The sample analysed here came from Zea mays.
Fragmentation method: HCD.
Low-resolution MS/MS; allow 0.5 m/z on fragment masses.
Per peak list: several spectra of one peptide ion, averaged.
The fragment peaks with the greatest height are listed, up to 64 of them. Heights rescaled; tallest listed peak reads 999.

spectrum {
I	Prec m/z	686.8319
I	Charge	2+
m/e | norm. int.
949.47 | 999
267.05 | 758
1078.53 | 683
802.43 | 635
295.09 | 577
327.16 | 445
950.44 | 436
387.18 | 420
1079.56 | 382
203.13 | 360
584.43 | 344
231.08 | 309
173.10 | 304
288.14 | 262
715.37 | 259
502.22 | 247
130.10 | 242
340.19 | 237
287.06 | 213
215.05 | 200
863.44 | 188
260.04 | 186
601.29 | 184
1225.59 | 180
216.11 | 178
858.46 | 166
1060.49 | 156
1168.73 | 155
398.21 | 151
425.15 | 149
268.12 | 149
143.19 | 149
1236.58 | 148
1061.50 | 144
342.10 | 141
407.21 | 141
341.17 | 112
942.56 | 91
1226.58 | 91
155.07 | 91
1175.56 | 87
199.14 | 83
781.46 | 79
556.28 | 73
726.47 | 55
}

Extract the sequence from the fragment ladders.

For the precursor at m/z 686.8319 in charge state 2+, the neutral mass is 1371.649 Da.

In the y series, reading runs from the C-terminus and begins at water plus a proton (19.018):
y2 288.14: +269.12 = perhaps L/I + R (order unknown)
y3 387.18: +99.04 = V
y4 502.22: +115.04 = D
y5 601.29: +99.07 = V
y6 715.37: +114.08 = N
y7 802.43: +87.06 = S
y8 949.47: +147.04 = F
y9 1078.53: +129.06 = E
y10 1225.59: +147.06 = F
From the final y ion to the full peptide (MH+): 147.07 = possibly F, or M(+15.99)

So far the sequence reads [gap 147.07]FEFSNVDV[gap 269.12], with masses in place of the unread parts.

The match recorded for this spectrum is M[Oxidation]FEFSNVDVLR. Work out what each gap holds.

147.07 Da is M[Oxidation], whose residues add up to 147.035.
269.12 Da is LR, whose residues add up to 269.185.
The whole peptide comes to 1371.649 Da, against 1371.649 measured.

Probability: 99%
Interpreted peaks: 288.14 = y(2)+; 387.18 = y(3)+; 502.22 = y(4)+; 601.29 = y(5)+; 715.37 = y(6)+; 802.43 = y(7)+; 949.47 = y(8)+; 1078.53 = y(9)+; 1225.59 = y(10)+; 295.09 = b(2)+; 1060.49 = y(9)-H2O+; 267.05 = a(2)+; 950.44 = y(8)+ isotope; 1079.56 = y(9)+ isotope; 1226.58 = y(10)+ isotope